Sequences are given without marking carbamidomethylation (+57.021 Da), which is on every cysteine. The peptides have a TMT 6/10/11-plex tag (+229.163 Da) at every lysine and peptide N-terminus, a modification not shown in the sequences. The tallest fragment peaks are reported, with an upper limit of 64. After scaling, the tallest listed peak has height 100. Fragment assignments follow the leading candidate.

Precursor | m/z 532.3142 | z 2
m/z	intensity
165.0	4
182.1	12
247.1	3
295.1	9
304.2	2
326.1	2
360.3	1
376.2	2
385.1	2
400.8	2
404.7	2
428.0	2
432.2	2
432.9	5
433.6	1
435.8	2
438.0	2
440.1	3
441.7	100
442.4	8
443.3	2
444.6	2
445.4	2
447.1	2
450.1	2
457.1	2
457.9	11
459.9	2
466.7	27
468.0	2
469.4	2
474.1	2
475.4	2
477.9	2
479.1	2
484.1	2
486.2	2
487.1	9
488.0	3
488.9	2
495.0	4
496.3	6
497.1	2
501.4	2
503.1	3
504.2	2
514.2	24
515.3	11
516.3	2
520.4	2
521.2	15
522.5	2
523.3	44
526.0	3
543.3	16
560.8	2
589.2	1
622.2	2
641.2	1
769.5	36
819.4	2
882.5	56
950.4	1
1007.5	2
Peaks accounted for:
165.0 → y1-NH3
182.1 → y1
295.1 → y2
442.4 → b2
443.3 → b2 M+1
521.2 → y4
523.3 → parent-H2O++
543.3 → b3
622.2 → y5
769.5 → b5
882.5 → b6
Shortlist:
#1 VLTPELY (prob. 85%)
#2 none of these (prob. 15%)
PTMs: only the fixed ones | Molecular formula: C48[13C]4H83N8[15N]O14 | Precursor mass error: -2.4 ppm | Share of listed intensity explained: 42% | Bond coverage: 4 of 6 | Neutral mass: 1062.614 Da

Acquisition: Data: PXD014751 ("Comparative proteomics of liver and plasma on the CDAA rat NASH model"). In terms of species, the sample is from Rattus norvegicus. Conditions of this sample: strain: Han Wistar (RjHan:WI); time: 12 weeks on diet; diet: CDAA and CSAA animals mixed in one TMT plex. Enzyme used for proteolysis: trypsin. Spectra were acquired by CID fragmentation; the instrument was Orbitrap Fusion Lumos. Fragments were measured at unit resolution, so match them within 0.5 m/z.